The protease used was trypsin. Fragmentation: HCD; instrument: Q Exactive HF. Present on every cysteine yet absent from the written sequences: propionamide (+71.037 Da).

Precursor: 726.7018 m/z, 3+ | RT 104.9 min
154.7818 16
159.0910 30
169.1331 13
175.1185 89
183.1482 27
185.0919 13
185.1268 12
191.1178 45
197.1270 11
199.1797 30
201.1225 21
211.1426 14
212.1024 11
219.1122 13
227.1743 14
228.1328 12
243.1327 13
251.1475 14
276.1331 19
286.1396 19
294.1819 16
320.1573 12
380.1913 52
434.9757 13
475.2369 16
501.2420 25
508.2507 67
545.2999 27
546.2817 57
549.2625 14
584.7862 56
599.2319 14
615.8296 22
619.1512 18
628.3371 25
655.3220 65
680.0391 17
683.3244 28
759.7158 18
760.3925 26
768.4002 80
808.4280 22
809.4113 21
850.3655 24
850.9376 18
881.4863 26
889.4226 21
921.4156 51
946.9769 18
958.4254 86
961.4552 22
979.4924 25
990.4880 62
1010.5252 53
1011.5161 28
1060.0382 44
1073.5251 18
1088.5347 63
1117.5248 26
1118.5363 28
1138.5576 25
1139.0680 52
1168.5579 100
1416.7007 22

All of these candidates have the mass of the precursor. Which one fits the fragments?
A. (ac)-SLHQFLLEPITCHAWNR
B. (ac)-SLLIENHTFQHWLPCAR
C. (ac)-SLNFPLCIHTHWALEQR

It is A, (ac)-SLHQFLLEPITCHAWNR.

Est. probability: 99%
What each peak is: 175.1185 -> y1, 475.2369 -> y3, 546.2817 -> y4, 683.3244 -> y5, 958.4254 -> y7, 1168.5579 -> y9, 584.7862 -> y9^2, 243.1327 -> b2, 380.1913 -> b3, 508.2507 -> b4, 655.3220 -> b5, 768.4002 -> b6, 881.4863 -> b7, 1010.5252 -> b8, 183.1482 -> int. PI-28, 199.1797 -> int. LL-28, 211.1426 -> int. PI, 227.1743 -> int. LL, 251.1475 -> int. LH, 276.1331 -> int. QF, 159.0910 -> W immonium